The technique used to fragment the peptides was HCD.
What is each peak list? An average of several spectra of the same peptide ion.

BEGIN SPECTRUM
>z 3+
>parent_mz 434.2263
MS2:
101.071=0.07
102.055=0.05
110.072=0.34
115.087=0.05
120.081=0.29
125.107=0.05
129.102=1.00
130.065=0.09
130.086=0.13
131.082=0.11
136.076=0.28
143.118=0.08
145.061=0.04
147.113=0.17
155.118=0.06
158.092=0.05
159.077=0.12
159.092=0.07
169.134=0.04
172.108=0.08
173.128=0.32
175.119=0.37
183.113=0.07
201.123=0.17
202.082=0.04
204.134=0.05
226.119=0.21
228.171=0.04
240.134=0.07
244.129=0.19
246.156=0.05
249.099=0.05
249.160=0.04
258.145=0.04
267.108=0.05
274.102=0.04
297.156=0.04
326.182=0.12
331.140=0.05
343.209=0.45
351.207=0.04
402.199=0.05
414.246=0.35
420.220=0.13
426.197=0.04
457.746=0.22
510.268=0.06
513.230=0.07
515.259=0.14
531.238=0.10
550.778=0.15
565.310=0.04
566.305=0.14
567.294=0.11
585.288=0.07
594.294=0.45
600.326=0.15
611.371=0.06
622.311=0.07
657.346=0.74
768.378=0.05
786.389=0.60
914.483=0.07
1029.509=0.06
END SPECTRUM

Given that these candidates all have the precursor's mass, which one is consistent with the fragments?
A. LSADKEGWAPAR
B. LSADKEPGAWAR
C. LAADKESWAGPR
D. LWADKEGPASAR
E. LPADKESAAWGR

Best fit: A

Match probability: 99%
Marked peaks:
657.346 → y6
786.389 → y7
594.294 → y11++
343.209 → y3
175.119 → y1
414.246 → y4
173.128 → a2
457.746 → y8++
244.129 → internal DK
201.123 → b2
550.778 → y10++
600.326 → y5
515.259 → y9++
159.077 → internal SA
326.182 → y3-NH3
131.082 → internal SA-CO
172.108 → y3++
240.134 → internal APA
159.092 → imm(W)
914.483 → y8
585.288 → y11-H2O++
183.113 → b2-H2O
1029.509 → y9
768.378 → y7-H2O
102.055 → imm(E)
246.156 → y2
158.092 → y1-NH3
402.199 → internal SADK
274.102 → internal SAD
258.145 → b5++